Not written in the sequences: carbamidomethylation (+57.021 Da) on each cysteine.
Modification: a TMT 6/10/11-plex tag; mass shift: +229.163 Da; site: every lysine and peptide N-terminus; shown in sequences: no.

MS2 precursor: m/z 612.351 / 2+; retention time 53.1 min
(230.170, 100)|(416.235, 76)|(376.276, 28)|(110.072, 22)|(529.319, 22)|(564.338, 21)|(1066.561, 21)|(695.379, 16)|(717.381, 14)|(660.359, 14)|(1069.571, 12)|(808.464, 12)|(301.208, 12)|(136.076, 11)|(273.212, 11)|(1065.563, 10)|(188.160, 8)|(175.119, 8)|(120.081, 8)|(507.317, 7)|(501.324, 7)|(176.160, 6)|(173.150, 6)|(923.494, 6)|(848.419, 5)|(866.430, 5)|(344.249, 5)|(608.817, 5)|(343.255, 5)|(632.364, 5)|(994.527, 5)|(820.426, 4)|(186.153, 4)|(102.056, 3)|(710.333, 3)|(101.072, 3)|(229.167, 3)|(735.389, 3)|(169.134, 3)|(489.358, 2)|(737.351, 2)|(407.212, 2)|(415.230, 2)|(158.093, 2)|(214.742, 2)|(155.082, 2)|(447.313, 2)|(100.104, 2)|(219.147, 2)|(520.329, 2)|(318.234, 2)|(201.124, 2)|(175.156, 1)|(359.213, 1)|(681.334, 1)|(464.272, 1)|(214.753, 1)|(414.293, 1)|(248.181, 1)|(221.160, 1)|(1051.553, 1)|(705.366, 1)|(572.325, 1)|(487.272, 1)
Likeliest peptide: ADLMGMK (99%)
Mods: only the fixed ones; Molecular formula: C47[13C]8H96N10[15N]2O14S2; Intensity explained: 65%; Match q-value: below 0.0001; Taxon: Mus musculus; Measured neutral mass: 1222.687 Da; Residues whose order the peaks leave open: none
Labelled peaks:
y_1: 376.276
y_2: 507.317
y_3: 564.338
y_4: 695.379
y_5: 808.464
y_6: 923.494
b_1: 301.208
b_2: 416.235
b_3: 529.319
b_4: 660.359
b_5: 717.381
b_6: 848.419
a_1: 273.212
a_3: 501.324
a_4: 632.364
a_6: 820.426
cleaved tag: 230.170

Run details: The biological material was derived from Mus musculus. Conditions of this sample: material: skeletal muscle. Protein cleavage by trypsin. MS instrument: Q Exactive HF.